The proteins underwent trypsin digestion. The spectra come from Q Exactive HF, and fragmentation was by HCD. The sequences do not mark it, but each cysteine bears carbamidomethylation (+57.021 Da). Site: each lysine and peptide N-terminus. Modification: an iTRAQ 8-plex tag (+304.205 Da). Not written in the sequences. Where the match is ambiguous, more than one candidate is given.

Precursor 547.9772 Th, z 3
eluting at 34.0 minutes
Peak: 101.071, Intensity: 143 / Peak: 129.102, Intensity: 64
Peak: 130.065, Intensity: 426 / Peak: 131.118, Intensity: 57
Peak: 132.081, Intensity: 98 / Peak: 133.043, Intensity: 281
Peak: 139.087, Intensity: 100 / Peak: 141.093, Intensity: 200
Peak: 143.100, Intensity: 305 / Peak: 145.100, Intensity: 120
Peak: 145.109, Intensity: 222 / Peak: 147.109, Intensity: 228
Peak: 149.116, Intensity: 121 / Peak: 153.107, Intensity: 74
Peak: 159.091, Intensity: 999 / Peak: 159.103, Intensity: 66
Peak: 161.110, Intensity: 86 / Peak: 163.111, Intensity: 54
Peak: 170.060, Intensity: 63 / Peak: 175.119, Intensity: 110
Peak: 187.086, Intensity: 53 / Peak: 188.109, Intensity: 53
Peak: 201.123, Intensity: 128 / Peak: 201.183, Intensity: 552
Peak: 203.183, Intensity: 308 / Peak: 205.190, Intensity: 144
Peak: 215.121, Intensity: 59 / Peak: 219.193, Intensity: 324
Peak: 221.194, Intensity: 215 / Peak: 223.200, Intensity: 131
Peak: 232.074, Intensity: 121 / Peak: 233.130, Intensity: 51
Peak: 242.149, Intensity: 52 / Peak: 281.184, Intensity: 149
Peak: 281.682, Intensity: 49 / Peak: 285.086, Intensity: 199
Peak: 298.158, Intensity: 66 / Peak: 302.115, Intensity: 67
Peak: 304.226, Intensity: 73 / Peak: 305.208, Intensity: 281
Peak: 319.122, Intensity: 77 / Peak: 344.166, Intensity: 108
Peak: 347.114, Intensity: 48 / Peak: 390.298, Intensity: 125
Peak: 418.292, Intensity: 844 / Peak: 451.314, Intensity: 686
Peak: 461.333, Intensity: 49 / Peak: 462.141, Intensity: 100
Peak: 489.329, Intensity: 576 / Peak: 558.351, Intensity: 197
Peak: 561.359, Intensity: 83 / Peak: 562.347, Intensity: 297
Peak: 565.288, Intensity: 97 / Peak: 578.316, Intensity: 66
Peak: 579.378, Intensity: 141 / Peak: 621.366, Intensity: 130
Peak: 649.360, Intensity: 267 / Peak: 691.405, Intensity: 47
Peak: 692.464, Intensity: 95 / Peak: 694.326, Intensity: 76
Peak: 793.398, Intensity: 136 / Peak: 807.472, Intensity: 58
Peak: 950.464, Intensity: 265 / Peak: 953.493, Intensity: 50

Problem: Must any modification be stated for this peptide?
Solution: No, none.

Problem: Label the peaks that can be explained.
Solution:
- 451.314: y(1) +K
- 579.378: y(2) +Q
- 692.464: y(3) +L
- 807.472: y(4) +D
- 418.292: b(1) +L
- 489.329: b(2) +A
- 649.360: b(3) +C
- 950.464: b(5) +WD
- 561.359: y(2)-H2O
- 562.347: y(2)-NH3
- 281.682: y(2)-NH3^2+
- 390.298: a(1)
- 461.333: a(2)
- 621.366: a(3)
- 462.141: CWD internal
- 101.071: Q immonium
- 133.043: C(cam) immonium
- 159.091: W immonium
- 305.208: cleaved tag

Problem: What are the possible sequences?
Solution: LACWDLQK - 0.99